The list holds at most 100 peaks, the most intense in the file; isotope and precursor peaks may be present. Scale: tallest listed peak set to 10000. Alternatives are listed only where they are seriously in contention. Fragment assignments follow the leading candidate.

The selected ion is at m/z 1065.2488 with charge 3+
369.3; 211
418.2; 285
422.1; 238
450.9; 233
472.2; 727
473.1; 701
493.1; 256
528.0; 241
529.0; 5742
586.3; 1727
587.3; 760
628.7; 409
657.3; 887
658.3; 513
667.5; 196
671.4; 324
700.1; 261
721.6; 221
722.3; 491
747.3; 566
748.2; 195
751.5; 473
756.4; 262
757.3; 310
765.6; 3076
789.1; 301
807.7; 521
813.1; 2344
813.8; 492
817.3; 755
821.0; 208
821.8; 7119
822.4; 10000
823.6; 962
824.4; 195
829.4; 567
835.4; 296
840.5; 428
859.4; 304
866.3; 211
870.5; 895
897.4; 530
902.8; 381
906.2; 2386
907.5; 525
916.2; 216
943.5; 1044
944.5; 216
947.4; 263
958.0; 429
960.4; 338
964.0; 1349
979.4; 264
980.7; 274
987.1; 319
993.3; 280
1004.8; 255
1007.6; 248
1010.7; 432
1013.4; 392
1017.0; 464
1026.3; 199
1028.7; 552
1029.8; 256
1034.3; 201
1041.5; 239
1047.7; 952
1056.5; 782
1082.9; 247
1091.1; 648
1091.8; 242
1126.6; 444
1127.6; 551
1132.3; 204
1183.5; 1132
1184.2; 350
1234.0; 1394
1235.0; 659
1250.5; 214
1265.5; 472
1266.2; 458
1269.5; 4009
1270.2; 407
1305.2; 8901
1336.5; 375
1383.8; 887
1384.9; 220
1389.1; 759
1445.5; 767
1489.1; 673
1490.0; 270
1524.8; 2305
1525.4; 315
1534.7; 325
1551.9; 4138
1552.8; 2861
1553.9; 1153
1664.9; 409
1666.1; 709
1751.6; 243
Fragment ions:
418.2: y4
586.3: y6
657.3: y7
829.4: y9
1013.4: y11
1383.8: y15
1551.9: y17
1664.9: y18
943.5: b7
1056.5: b8
529.0: b8^2
765.6: b13^2
822.4: b14^2
870.5: b15^2
906.2: b16^2
1091.1: b20^2
1126.6: b21^2
1183.5: b22^2
1234.0: b23^2
1269.5: b24^2
1445.5: b28^2
1524.8: b30^2
813.1: b14-H2O^2
587.3: y6 M+1
944.5: b7 M+1
1384.9: y15 M+1
1552.8: y17 M+1
Suggested sequence: (+229.16)-RNEATAAIPTSTSLPAPTTAALTAAPALSAQ
P(correct): 99%
Next best: n/a
Elemental formula: C135[13C]4H234N37[15N]O47 | Precursor mass error: +1.6 ppm | Share of listed intensity explained: 53% | Backbone bonds with an ion: 15 of 30 | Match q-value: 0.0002 | From protein: GPR1/FUN34/yaaH family protein (PAPYR_6476, A0ABQ8UF80) | Protein positions: 244-274 | Taxon: Paratrimastix pyriformis | Measured neutral mass: 3192.725 Da

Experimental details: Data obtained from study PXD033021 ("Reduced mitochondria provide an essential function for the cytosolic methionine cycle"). The sample is from Paratrimastix pyriformis. Sample conditions: material: cells; tmt channels: differential centrifugation subcellular fractions (LOPIT). Proteolytic enzyme: trypsin. Spectra were recorded on Orbitrap Fusion using CID fragmentation. Expect fragment mass errors of up to 0.5 m/z.